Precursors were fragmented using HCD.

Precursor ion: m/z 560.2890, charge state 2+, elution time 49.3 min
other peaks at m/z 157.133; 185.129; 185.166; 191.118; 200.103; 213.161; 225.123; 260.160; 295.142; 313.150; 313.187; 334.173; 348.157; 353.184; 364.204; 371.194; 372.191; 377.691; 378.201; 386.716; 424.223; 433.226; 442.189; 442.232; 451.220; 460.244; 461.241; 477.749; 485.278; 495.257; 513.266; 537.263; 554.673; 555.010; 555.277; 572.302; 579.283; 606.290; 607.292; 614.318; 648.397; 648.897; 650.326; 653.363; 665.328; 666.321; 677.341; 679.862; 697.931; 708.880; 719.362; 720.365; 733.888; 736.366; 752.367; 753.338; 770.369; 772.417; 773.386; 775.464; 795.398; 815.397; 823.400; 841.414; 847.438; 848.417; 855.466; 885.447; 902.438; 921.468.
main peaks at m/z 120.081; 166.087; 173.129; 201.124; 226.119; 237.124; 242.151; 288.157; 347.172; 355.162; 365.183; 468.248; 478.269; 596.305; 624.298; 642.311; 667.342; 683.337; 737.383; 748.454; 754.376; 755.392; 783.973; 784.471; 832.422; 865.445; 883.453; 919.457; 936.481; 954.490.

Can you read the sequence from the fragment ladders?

The 2+ precursor ion, m/z 560.2890, has neutral mass 1118.563 Da.

Here is the y series, read from the C-terminus and starting from water plus a proton (19.018):
y1 166.087: +147.069 = F
y2 237.124: +71.037 = A
y3 365.183: +128.059 = Q
y4 478.269: +113.086 = L/I
y? 832.422: +354.153 = an unread stretch
y? 919.457: +87.035 = S
Interval from the last y ion to the full peptide (MH+): 200.11 = tentatively L/I + S, or T + V, order unknown

b series, reading in from the N-terminus, initial value a proton (1.007):
b2 201.124: +200.117 = tentatively L/I + S, or T + V, order unknown
b3 288.157: +87.033 = S
b5 513.266: +225.109 = tentatively P + Q, order unknown
b6 642.311: +129.045 = E
b7 755.392: +113.081 = L/I
b8 883.453: +128.061 = Q
b9 954.490: +71.037 = A
How far from the last b ion to MH+ minus water? 147.07 = F

What the steps support is <200.117>S<225.109>ELQAF; they leave the rest open. L = Leu or Ile.

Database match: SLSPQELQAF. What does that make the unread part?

- SL: calculated 200.116, observed 200.117
- PQ: calculated 225.111, observed 225.109
Peptide mass: 1118.561 Da (calculated).

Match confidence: 99%
Marked peaks:
ion	m/z
y1	166.087
y2	237.124
Imm-F	120.081
a2	173.129
b2	201.124
y7	832.422
b6	642.311
b8	883.453
b3	288.157
int(PQE)	355.162
int(PQELQ)	596.305
b9	954.490
int(LQ)	242.151
b7	755.392
int(PQ)	226.119
b7-H2O	737.383
b9-H2O	936.481
b8-H2O	865.445
y8	919.457
int(PQELQA)	667.342
b6-H2O	624.298
int(PQEL)	468.248
y4	478.269
y3-H2O	347.172
y3	365.183
int(ELQA)	442.232
b5	513.266
int(LQA)	313.187
int(QEL)	371.194
int(QEL-H2O)	353.184
y3-NH3	348.157
int(SPQ)	313.150
y7-NH3	815.397
int(QA)	200.103
y4-NH3	461.241
b5-H2O	495.257
int(SPQ-H2O)	295.142
a6	614.318
a3	260.160